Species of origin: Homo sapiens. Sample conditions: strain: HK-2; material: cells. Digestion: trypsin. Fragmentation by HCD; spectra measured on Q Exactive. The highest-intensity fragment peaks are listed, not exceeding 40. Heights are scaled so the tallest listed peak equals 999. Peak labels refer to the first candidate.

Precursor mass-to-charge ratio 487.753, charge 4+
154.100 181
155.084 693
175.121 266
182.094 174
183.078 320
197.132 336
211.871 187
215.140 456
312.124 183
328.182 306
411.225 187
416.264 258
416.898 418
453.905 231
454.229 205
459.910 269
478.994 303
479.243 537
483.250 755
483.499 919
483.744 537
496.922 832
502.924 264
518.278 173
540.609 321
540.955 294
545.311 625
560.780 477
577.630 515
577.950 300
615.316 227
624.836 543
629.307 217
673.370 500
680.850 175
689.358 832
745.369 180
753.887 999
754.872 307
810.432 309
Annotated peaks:
y1 +R	175.121
y3 +QL	416.264
y4 +E	545.311
y5 +Q	673.370
y6 +H	810.432
y8^2+ +PQ	518.278
y10^2+ +GR	624.836
y10^3+	416.898
y11^2+ +E	689.358
y11^3+	459.910
y12^2+ +E	753.887
y12^3+	502.924
y13^3+ +L	540.609
y5-H2O^2+	328.182
y11-NH3^2+	680.850
y12-NH3^2+	745.369
b2-H2O	182.094
b2-NH3	183.078
b3-NH3	312.124
b10-H2O^2+	560.780
b11-H2O^2+	629.307
p-H2O^4+	483.250
p-NH3^4+	483.499
Peptide candidates:
- QAELEEGRPQHQEQLR [99%]
Modified residues: none; Theoretical neutral mass: 1946.9559 Da; Matched intensity: 60%; Source protein: Golgi integral membrane protein 4 (GOLIM4, O00461); Protein's organism: Homo sapiens; Neutral mass: 1946.983 Da; Stretches of unproven order: Q1-E3, G7-R8, P9-Q10, Q14-L15